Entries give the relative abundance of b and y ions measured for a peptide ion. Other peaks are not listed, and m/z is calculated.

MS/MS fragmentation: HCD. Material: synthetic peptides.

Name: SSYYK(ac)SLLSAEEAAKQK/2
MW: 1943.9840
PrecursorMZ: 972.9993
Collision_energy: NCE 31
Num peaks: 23
147.113 3 y1
175.071 4 b2
275.171 15 y2
338.135 38 b3
403.266 34 y3
474.303 29 y4
501.198 20 b4
545.341 26 y5
671.304 15 b5
674.383 20 y6
722.904 5 y13^2
758.336 4 b6
803.426 23 y7
804.436 16 y14^2
871.420 4 b7
874.463 35 y8
929.483 4 y16^2
961.495 100 y9
1074.579 78 y10
1187.663 39 y11
1274.695 94 y12
1444.801 27 y13
1607.864 10 y14

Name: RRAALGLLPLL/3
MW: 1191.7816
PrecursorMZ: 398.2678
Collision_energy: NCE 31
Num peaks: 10
132.102 16 y1
313.198 8 b6^2
342.239 2 y3
369.740 53 b7^2
426.282 100 b8^2
474.809 22 b9^2
531.351 7 b10^2
625.389 4 b6
738.473 14 b7
851.557 6 b8

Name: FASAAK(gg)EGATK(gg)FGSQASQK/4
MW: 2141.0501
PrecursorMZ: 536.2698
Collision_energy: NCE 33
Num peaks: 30
147.113 29 y1
219.113 62 b2
275.171 10 y2
306.145 13 b3
362.203 30 y3
377.182 5 b4
426.714 6 y8^2
433.241 36 y4
448.219 9 b5
547.783 22 y9^2
561.299 19 y5
589.299 12 y15^3
594.292 4 b16^3
598.307 28 y10^2
623.303 9 b17^3
633.826 10 y11^2
645.826 4 b11^2
648.331 34 y6
662.336 25 y12^2
690.357 10 b6
705.353 100 y7
726.857 9 y13^2
819.400 6 b7
847.926 11 y14^2
852.421 93 y8
855.416 5 b15^2
883.445 16 y15^2
1094.559 8 y9
1195.607 4 y10
1323.665 5 y12

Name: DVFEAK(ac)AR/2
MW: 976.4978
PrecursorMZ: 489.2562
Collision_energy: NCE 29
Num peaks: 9
175.119 8 y1
215.103 31 b2
246.156 7 y2
362.171 6 b3
382.208 19 y6^2
416.262 16 y3
487.299 79 y4
616.341 63 y5
763.410 100 y6

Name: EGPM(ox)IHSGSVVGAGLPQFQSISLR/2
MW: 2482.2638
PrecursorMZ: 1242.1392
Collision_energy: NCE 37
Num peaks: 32
175.119 34 y1
187.071 3 b2
284.124 14 b3
288.203 8 y2
375.235 19 y3
431.159 18 b4
488.319 9 y4
544.244 6 b5
575.351 22 y5
681.302 14 b6
703.410 15 y6
753.375 3 b16^2
768.334 5 b7
825.356 3 b8
850.478 15 y7
970.521 8 y19^2
978.537 7 y8
1027.063 2 y20^2
1075.589 100 y9
1110.525 5 b11
1188.674 10 y10
1245.695 37 y11
1295.605 2 b14
1316.732 17 y12
1373.754 71 y13
1408.689 3 b15
1472.822 40 y14
1571.890 14 y15
1658.922 9 y16
1715.944 29 y17
1802.976 39 y18
1940.035 15 y19

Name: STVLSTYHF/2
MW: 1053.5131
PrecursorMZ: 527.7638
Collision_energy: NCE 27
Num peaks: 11
166.086 76 y1
189.087 35 b2
288.155 22 b3
303.145 31 y2
401.239 4 b4
433.724 5 y7^2
466.208 9 y3
567.256 14 y4
654.288 95 y5
767.372 100 y6
866.441 54 y7

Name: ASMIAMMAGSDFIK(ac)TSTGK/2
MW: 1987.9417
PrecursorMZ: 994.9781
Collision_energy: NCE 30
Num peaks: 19
147.113 9 y1
204.134 10 y2
290.117 26 b3
305.182 5 y3
392.214 26 y4
403.201 26 b4
474.238 25 b5
493.262 44 y5
663.367 52 y6
736.319 11 b7
776.451 15 y7
923.520 15 y8
1038.547 15 y9
1125.579 29 y10
1182.600 100 y11
1253.637 90 y12
1384.678 59 y13
1515.718 36 y14
1586.755 31 y15

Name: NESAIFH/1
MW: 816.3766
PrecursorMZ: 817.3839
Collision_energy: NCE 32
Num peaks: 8
156.077 76 y1
244.093 37 b2
303.145 100 y2
331.125 12 b3
402.162 44 b4
416.229 19 y3
515.246 17 b5
574.298 12 y5

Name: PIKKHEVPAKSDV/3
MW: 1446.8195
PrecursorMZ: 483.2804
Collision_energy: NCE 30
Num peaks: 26
118.086 4 y1
211.144 11 b2
233.113 6 y2
302.700 5 b5^2
308.669 34 y6^2
320.145 2 y3
339.239 2 b3
367.221 19 b6^2
416.756 88 b7^2
448.240 8 y4
467.334 2 b4
491.254 9 y9^2
500.801 2 b9^2
519.277 8 y5
555.301 5 y10^2
564.848 7 b10^2
608.364 2 b11^2
616.330 100 y6
619.349 33 y11^2
665.878 2 b12^2
675.891 22 y12^2
715.398 13 y7
733.436 5 b6
832.504 11 b7
844.441 2 y8
981.500 3 y9

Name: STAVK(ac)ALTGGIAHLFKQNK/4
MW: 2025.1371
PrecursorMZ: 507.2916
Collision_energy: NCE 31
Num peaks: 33
131.081 1 y2^2
147.113 6 y1
189.087 21 b2
260.124 6 b3
261.156 9 y2
265.153 8 b5^2
300.671 2 b6^2
329.191 1 y8^3
359.193 8 b4
366.885 1 y9^3
389.214 6 y3
404.900 1 y11^3
438.582 3 y12^3
457.764 11 y7^2
493.283 19 y8^2
517.309 8 y4
529.298 11 b5
549.825 4 y9^2
556.658 7 y15^3
578.335 21 y10^2
589.681 3 y16^3
600.335 22 b6
606.846 87 y11^2
657.370 100 y12^2
664.378 16 y5
713.419 3 b7
713.912 25 y13^2
749.430 23 y14^2
777.462 12 y6
834.483 14 y15^2
914.521 13 y7
985.558 10 y8
1212.685 1 y11

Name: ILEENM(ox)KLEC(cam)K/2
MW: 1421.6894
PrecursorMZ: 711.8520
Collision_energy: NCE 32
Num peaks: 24
147.113 26 y1
227.175 94 b2
307.143 100 y2
356.218 19 b3
412.704 2 y6^2
436.186 29 y3
437.721 4 b7^2
469.725 6 y7^2
485.261 7 b4
534.247 19 y8^2
549.270 39 y4
598.768 51 y9^2
655.310 79 y10^2
677.365 29 y5
746.339 4 b6
824.400 14 y6
874.434 32 b7
938.443 31 y7
987.518 9 b8
1067.486 38 y8
1116.561 13 b9
1196.529 66 y9
1276.591 2 b10
1309.613 10 y10

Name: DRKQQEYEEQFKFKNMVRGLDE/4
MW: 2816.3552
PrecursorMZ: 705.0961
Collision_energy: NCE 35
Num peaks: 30
148.060 38 y1
263.087 19 y2
264.648 14 b4^2
272.135 40 b2
328.677 11 b5^2
393.199 14 b6^2
400.230 31 b3
474.730 14 b7^2
528.289 45 b4
531.274 13 y9^2
539.252 15 b8^2
586.281 8 b13^3
589.294 26 y5
603.773 13 b9^2
656.347 25 b5
667.802 11 b10^2
668.856 19 y11^2
688.362 37 y6
742.390 14 y12^2
785.390 41 b6
819.403 49 y7
870.941 18 y14^2
933.446 100 y8
935.462 34 y15^2
948.453 7 b7
1061.541 58 y9
1077.496 7 b8
1206.539 7 b9
1208.609 54 y10
1336.704 9 y11